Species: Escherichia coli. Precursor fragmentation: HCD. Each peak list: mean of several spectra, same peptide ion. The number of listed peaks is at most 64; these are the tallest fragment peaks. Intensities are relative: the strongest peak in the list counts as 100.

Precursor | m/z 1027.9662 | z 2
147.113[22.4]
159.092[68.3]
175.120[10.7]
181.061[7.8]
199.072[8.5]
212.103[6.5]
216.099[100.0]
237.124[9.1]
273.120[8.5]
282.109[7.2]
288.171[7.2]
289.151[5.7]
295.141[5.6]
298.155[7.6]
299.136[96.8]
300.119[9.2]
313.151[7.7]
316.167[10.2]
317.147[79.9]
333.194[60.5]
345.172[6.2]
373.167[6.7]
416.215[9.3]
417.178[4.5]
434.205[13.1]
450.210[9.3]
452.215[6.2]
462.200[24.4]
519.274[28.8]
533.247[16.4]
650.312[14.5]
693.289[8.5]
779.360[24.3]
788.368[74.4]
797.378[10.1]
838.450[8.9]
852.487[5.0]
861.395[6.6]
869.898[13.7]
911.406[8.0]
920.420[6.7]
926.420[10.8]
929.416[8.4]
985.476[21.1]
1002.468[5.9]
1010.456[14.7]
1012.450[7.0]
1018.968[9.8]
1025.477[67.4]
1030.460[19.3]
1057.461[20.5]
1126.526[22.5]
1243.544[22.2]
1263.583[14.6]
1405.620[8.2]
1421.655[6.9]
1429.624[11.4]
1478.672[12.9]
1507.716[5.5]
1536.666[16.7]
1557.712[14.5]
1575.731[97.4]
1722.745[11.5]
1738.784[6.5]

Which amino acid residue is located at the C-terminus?
It is lysine (K).

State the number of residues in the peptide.
Number of residues: 17.

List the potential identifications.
{"SQTYPGGTHTPMFMWWK": 0.99}

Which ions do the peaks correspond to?
y1 = 147.113, Imm-W = 159.092, b2-NH3 = 199.072, internal-PGG = 212.103, b2 = 216.099, a3 = 289.151, b3-H2O = 299.136, b3-NH3 = 300.119, internal-PGGT = 313.151, y2-NH3 = 316.167, b3 = 317.147, y2 = 333.194, internal-WW-CO = 345.172, internal-WW = 373.167, internal-PGGTH = 450.210, b4-H2O = 462.200, y3 = 519.274, y4 = 650.312, internal-PMFMW = 693.289, y13-H2O 2+ = 779.360, y13 2+ = 788.368, y5 = 797.378, y14-NH3 2+ = 861.395, y14 2+ = 869.898, b9-H2O = 911.406, y15 2+ = 920.420, b9 = 929.416, a10 = 1002.468, b10-H2O = 1012.450, p-H2O 2+ = 1018.968, y7 = 1025.477, b10 = 1030.460, y8 = 1126.526, y9 = 1263.583, b13 = 1405.620, y11 = 1421.655, y12 = 1478.672, b14 = 1536.666, y13-H2O = 1557.712, y13 = 1575.731, b15 = 1722.745, y14 = 1738.784